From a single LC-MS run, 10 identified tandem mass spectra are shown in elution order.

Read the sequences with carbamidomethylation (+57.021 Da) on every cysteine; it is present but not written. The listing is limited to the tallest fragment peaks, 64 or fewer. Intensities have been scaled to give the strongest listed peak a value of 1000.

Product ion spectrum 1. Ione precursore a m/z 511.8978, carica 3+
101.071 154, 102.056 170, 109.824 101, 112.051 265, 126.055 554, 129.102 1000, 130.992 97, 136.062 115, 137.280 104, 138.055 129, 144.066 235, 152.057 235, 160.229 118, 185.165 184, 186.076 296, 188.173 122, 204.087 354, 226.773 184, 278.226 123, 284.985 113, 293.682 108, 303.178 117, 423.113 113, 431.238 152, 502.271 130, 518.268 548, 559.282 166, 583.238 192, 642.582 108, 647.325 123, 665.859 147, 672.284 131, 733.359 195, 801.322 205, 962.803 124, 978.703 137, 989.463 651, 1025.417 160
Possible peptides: {"TPSEGEAESQSQQR": "fairly confident"}
Modifications: none
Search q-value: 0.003
Ion assignments:
ion	m/z
y4	518.268
b8	801.322
y6	733.359
b6-H2O	583.238
imm(E)	102.056
imm(Q)	101.071
y3	431.238
b7	672.284
y2	303.178

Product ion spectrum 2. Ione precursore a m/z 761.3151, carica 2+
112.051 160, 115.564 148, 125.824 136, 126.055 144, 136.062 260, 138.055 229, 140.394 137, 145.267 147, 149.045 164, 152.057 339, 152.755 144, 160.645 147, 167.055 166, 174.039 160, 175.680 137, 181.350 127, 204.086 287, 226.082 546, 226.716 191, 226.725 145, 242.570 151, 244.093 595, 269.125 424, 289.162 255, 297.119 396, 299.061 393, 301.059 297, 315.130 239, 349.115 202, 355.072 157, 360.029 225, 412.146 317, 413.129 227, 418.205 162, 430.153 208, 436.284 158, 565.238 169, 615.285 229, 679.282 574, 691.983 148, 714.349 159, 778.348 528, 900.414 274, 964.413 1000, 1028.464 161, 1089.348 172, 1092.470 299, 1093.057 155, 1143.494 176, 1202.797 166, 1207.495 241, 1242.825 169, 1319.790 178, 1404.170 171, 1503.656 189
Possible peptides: {"ENADQGEVNM[Oxidation]ENR": "confident"}
Modifications: oxidation on M10
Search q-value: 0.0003
Ion assignments:
ion	m/z
y8	964.413
b2	244.093
y5	679.282
b2-H2O	226.082
y6	778.348
b3-H2O	297.119
b4-H2O	412.146
y9	1092.470
y8-CH4SO	900.414
y2	289.162
y10	1207.495
b3	315.130
y5-CH4SO	615.285
b4-NH3	413.129
b4	430.153
y10-CH4SO	1143.494
y4	565.238
y3	418.205
y6-CH4SO	714.349

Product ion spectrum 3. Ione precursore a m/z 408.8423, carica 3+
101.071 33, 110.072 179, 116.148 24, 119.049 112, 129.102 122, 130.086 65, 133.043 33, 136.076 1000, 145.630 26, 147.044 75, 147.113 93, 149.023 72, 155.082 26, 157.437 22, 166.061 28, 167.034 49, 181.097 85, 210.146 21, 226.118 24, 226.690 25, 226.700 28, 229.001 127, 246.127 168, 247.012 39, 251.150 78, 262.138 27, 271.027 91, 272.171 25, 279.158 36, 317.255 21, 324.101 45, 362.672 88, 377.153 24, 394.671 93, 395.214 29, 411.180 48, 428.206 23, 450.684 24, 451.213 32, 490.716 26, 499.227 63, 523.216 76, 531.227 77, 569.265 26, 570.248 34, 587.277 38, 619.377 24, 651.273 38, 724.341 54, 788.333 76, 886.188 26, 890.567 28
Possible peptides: {"YCLHQNM[Oxidation]DK": "confident"}
Modifications: oxidation on M7
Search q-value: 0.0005
Ion assignments:
ion	m/z
imm(Y)	136.076
imm(H)	110.072
y1-H2O	129.102
y6++	394.671
y1	147.113
y6-CH4SO++	362.672
internal LH	251.150
y8++	531.227
y4	523.216
y6	788.333
y1-NH3	130.086
y8-CH4SO++	499.227
internal CLH	411.180
b2	324.101
y5	651.273
y5-CH4SO	587.277
imm(C(cam))	133.043
imm(Q)	101.071
y7++	451.213
y2	262.138

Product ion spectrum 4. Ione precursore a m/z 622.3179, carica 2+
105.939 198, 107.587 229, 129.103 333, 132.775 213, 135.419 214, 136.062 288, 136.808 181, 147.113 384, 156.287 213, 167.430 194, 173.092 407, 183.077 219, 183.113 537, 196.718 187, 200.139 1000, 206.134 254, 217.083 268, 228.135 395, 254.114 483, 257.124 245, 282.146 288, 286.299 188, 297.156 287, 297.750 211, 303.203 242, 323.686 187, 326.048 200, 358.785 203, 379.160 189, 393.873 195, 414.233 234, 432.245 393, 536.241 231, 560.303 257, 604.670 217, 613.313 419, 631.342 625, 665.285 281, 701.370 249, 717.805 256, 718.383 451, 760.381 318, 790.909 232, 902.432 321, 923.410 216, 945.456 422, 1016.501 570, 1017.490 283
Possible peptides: {"QVAGQEAQEGVK": "confident"}
Modifications: none
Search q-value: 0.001
Organism: Sus scrofa
Ion assignments:
ion	m/z
a2	200.139
y6	631.342
y10	1016.501
y9	945.456
prec-H2O++	613.313
b2	228.135
y4	432.245
y1	147.113
y1-H2O	129.103
y7	760.381
b3-NH3	282.146
y5	560.303
internal AGQ	257.124
y3	303.203
y4-H2O	414.233

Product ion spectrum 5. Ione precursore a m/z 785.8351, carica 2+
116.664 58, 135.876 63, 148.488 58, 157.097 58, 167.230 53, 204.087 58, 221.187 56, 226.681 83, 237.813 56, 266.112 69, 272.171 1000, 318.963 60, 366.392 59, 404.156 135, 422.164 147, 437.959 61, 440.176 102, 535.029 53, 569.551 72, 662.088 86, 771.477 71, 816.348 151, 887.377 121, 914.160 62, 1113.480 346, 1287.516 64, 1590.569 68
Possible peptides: {"EGPSSPEAAGGEDDPR": "fairly confident"}
Modifications: none
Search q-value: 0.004
Organism: Sus scrofa
Ion assignments:
ion	m/z
y2	272.171
y11	1113.480
y8	816.348
y9	887.377
b5-H2O	440.176
b3-H2O	266.112

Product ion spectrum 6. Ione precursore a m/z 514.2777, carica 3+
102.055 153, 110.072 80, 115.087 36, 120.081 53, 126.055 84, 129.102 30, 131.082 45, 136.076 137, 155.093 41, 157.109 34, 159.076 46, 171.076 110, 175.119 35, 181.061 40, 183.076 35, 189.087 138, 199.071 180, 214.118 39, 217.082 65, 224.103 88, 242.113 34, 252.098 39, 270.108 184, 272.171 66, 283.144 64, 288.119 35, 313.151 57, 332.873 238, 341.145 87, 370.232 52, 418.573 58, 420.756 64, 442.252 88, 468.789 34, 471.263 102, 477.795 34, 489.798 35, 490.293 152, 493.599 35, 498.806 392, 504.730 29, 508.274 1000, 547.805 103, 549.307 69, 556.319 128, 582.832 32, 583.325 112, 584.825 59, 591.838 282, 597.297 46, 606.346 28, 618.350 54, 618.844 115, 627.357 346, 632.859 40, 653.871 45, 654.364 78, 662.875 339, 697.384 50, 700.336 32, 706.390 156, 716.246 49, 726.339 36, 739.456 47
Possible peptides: {"ESAAADTRPTIRPR": "confident"}
Modifications: none
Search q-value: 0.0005
Ion assignments:
ion	m/z
prec-H2O+++	508.274
y8++	498.806
y11++	627.357
y12++	662.875
y10++	591.838
b3-H2O	270.108
b2-H2O	199.071
y13++	706.390
a1	102.055
y8-NH3++	490.293
a2	189.087
y9++	556.319
y11-NH3++	618.844
y10-NH3++	583.325
y9-NH3++	547.805
y13+++	471.263
y12+++	442.252
b4-H2O	341.145
y12-NH3++	654.364
y2	272.171
b2	217.082
y11+++	418.573
y11-H2O++	618.350
y6++	370.232
y13-H2O++	697.384
y6	739.456
internal SA	159.076
y12-H2O++	653.871
internal SA-CO	131.082
internal AAA	214.118
b3	288.119
y1	175.119
y8-H2O++	489.798
y1-H2O	157.109
y10-H2O++	582.832

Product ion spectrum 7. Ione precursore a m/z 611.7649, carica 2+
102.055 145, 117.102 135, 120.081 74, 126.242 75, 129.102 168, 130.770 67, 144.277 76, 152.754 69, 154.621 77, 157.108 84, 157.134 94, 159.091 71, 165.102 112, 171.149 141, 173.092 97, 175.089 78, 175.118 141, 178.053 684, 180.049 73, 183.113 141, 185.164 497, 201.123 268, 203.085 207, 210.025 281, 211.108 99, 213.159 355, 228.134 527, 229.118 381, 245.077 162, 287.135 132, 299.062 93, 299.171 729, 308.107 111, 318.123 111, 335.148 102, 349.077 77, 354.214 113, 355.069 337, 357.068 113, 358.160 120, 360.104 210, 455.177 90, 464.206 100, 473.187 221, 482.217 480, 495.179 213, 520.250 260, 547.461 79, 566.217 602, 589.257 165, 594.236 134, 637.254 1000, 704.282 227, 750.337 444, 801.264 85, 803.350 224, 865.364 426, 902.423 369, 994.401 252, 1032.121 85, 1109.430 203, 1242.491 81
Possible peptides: {"LDEDLAACCR": "confident"}
Modifications: only the fixed ones
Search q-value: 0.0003
Ion assignments:
ion	m/z
y5	637.254
y4	566.217
y6	750.337
y7	865.364
b2	229.118
a2	201.123
y8	994.401
b4	473.187
y3	495.179
internal DED	360.104
y9	1109.430
imm(E)	102.055
y1	175.118
b3	358.160
y2-NH3	318.123
y2	335.148
b2-H2O	211.108
b4-H2O	455.177
y1-H2O	157.108

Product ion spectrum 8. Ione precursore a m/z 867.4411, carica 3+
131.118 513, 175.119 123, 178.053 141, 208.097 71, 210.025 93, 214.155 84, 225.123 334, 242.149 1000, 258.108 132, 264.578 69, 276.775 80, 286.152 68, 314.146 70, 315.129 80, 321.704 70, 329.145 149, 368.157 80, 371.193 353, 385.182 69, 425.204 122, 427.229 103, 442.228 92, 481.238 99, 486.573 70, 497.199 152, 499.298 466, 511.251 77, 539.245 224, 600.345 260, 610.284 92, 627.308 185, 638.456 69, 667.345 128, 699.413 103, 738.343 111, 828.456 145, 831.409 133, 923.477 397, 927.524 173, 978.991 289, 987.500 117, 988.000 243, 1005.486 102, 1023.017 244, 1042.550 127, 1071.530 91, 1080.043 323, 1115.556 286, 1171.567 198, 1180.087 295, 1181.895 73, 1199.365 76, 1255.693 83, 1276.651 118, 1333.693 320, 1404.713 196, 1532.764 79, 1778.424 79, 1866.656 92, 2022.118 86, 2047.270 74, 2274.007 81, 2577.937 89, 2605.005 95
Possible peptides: {"LQEANAQLAEQAGPHDVEVTPVQR": "confident"}
Modifications: none
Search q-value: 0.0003
Ion assignments:
ion	m/z
b2	242.149
y4	499.298
y17++	923.477
b3	371.193
b2-NH3	225.123
y20++	1080.043
y12	1333.693
y22++	1180.087
y18-NH3++	978.991
y21++	1115.556
y5	600.345
y19++	1023.017
y18++ 13C	988.000
b5-NH3	539.245
y22-NH3++	1171.567
y13	1404.713
b6	627.308
y8	927.524
internal QEA	329.145
y7	828.456
y15++	831.409
internal QE	258.108
y12++	667.345
y9	1042.550
y1	175.119
b4-NH3	425.204
y11	1276.651
y18++	987.500
b7-NH3	738.343
internal NAQL	427.229
y6	699.413
b6-NH3	610.284
b4	442.228
y20-NH3++	1071.530
a2	214.155
internal EAN	315.129
y14	1532.764
internal NAQ	314.146
internal ANAQ	385.182
y2-NH3	286.152

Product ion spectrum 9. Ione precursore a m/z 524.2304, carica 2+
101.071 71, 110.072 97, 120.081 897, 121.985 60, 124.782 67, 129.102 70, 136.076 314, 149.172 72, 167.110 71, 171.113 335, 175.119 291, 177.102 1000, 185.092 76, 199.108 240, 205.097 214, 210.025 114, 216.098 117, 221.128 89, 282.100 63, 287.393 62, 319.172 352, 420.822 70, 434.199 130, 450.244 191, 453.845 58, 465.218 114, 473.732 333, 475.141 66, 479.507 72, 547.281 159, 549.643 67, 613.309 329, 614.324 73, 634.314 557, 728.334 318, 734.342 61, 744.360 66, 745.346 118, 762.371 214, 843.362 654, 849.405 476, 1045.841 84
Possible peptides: {"GFDDYFQR": "confident"}
Modifications: none
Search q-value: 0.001
Ion assignments:
ion	m/z
a2	177.102
imm(F)	120.081
y6	843.362
y4	613.309
y5	728.334
imm(Y)	136.076
y1	175.119
b2	205.097
y3	450.244
imm(Q)	101.071

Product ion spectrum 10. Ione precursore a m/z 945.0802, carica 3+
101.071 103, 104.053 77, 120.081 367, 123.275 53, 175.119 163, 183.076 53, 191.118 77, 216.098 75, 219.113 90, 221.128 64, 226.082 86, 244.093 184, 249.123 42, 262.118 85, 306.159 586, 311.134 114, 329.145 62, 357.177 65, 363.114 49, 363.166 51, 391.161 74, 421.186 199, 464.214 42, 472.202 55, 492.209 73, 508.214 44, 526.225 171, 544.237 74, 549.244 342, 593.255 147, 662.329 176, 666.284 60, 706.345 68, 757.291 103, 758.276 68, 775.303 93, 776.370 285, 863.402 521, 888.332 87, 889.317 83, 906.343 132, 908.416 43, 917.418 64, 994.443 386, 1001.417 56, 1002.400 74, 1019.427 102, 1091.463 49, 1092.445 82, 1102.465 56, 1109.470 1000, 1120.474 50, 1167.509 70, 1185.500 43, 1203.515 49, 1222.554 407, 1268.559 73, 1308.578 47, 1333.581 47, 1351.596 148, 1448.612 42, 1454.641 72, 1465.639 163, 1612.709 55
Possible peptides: {"EAQNTCAMLTTFNEIDMSNIQDMR": "confident"}
Modifications: only the fixed ones
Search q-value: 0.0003
Ion assignments:
ion	m/z
y9	1109.470
y2	306.159
y7	863.402
y10	1222.554
y8	994.443
imm(F)	120.081
y4	549.244
y6	776.370
y3	421.186
internal NE	244.093
y5	662.329
b5-H2O	526.225
y1	175.119
y12	1465.639
y11	1351.596
b8	906.343
b3-H2O	311.134
imm(Q)	101.071
b7-H2O	757.291
b9	1019.427
b7	775.303
b8-H2O	888.332
internal NE-H2O	226.082
internal FN	262.118
b8-NH3	889.317
y9-NH3	1092.445
imm(M)	104.053
internal NT	216.098
b9-NH3	1002.400
internal FNE	391.161
b5	544.237
internal TFNE	492.209
b7-NH3	758.276
internal NEI	357.177
internal TF-CO	221.128
b3	329.145
b10-H2O	1102.465
b9-H2O	1001.417
internal NEID	472.202
y13	1612.709
b2-H2O	183.076
internal TFN	363.166
b10	1120.474
b11-H2O	1203.515
y9-H2O	1091.463
internal CAM	363.114
y11-H2O	1333.581
internal TTFN	464.214
y12-NH3	1448.612
internal TF	249.123

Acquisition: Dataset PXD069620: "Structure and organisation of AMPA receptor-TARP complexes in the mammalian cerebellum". Biological source: Sus scrofa domesticus. Native AMPA receptor complexes were purified from pig cerebellar synaptosomes with a GluA4-selective nanobody and analysed by label-free semi-quantitative proteomics to define core subunit and auxiliary subunit (TARP) composition. Triplicate purifications compared digitonin solubilisation, solubilisation with LMNG, and digitonin solubilisation after immunodepletion of GluA2. Experimental condition: material: cerebellar synaptosome AMPA receptor complexes; treatment: GluA4 nanobody (Nb74) pull-down. The proteins had been digested by trypsin. Instrument: Q Exactive Plus, HCD.